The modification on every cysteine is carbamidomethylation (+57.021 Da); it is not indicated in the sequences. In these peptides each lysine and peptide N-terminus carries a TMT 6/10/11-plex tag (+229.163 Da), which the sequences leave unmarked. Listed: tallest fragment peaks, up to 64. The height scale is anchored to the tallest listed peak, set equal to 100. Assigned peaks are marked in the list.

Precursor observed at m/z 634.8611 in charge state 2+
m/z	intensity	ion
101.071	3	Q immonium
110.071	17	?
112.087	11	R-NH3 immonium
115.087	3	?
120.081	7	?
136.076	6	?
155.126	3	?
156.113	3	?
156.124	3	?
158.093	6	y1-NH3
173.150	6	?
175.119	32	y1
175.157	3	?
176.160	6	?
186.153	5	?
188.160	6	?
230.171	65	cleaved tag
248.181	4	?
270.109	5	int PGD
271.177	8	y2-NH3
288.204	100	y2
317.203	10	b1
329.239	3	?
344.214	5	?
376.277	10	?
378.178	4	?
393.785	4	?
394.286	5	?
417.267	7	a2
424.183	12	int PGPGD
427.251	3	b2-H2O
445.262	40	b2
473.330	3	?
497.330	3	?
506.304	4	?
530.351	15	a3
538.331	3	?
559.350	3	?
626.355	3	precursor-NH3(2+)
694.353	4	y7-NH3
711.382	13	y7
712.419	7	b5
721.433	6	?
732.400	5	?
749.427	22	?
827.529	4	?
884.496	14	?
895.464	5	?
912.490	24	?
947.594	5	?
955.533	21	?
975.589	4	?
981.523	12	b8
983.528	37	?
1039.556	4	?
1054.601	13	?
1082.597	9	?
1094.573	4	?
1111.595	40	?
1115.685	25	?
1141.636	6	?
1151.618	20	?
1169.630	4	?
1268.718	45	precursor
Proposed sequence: SQLPGPGDLR 0.99
Modifications: only the fixed ones
Chemical formula: C52[13C]4H94N15[15N]O17
Error: -0.9 ppm
Intensity explained: 51%
Bond coverage: 6 of 9
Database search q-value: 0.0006
Source protein: RUN and FYVE domain-containing protein 1 (RUFY1, Q96T51)
Protein positions: 42-51
Protein's organism: Homo sapiens
Order not shown by the fragments: P4-G5, P6-D8

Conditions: Sample source (organism): Homo sapiens. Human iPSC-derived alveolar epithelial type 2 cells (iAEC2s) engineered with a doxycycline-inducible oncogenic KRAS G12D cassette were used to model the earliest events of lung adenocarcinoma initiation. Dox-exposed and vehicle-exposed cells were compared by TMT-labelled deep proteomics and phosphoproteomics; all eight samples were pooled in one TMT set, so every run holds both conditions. Recorded for this sample: strain: iPSC line with NKX2-1 GFP and SFTPC tdTomato reporters; material: iPSC-derived alveolar epithelial type 2 cells; genotype: doxycycline-inducible KRAS G12D in AAVS1; extract: whole proteome; tmt mix: doxycycline vs vehicle. Digestion: trypsin. The instrument used was Q Exactive HF-X. Where isotope peaks gave a fragment's charge, it was converted to its singly charged m/z.